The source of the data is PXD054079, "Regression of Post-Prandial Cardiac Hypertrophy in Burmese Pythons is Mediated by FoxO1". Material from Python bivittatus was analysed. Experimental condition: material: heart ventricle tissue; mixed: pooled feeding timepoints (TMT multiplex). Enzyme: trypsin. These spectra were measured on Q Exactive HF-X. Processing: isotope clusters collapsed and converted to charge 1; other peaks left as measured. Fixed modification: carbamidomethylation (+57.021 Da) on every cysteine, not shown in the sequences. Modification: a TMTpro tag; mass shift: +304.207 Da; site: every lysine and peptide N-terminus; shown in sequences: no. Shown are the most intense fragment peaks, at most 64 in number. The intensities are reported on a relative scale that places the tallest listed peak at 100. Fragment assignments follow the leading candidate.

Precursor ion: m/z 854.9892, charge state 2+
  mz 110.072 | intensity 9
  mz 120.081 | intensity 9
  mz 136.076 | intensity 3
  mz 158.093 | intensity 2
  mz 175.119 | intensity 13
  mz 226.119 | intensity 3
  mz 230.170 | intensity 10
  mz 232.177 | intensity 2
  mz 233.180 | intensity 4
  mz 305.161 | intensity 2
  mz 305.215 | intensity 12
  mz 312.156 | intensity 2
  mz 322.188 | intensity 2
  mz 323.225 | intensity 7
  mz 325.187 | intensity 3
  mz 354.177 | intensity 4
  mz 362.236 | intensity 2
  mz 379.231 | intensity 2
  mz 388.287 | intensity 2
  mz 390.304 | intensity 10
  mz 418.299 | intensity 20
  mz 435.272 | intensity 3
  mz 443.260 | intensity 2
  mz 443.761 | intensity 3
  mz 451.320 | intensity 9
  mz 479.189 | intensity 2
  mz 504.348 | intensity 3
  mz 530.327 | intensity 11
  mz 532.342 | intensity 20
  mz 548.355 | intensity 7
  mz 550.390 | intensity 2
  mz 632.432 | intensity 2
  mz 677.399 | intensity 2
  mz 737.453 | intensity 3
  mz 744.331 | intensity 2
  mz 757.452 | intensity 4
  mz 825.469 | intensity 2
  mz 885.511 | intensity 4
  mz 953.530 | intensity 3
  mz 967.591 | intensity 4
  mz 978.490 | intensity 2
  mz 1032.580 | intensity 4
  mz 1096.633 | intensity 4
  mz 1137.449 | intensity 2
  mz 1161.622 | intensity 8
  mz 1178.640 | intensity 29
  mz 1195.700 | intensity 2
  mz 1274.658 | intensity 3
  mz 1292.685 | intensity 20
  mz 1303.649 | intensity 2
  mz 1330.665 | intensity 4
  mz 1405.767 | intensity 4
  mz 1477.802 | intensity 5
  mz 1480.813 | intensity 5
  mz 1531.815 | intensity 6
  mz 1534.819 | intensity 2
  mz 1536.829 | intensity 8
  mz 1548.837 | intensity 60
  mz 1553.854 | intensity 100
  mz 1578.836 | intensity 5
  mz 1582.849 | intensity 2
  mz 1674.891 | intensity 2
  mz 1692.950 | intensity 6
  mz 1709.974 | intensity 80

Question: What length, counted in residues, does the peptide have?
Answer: Residue count: 11.

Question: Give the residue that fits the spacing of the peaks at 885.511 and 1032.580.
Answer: Gap 147.069: phenylalanine (F), residue mass 147.068.

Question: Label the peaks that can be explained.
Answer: y1 +R = 175.119, y2 +F = 322.188, y3 +L = 435.272, y4 +I = 548.355, y5 +E = 677.399, b1 +L = 418.299, b2 +N = 532.342, b4 +PQ = 757.452, b5 +Q = 885.511, b6 +F = 1032.580, b7 +E = 1161.622, y1-NH3 = 158.093, y2-NH3 = 305.161, y10-NH3 = 1274.658, a1 = 390.304, a2 = 504.348, internal PQQ = 354.177, imm(F) = 120.081, cleaved tag = 305.215

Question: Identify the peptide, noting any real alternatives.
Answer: {"LNPQQFEILFR": "confident, 99%"}

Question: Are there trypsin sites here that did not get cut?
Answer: No missed cleavages.

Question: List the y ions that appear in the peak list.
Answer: y1, y2, y3, y4 and y5.

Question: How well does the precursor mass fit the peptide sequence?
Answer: Calculation gives m/z 854.9889, hence an error of +0.3 ppm.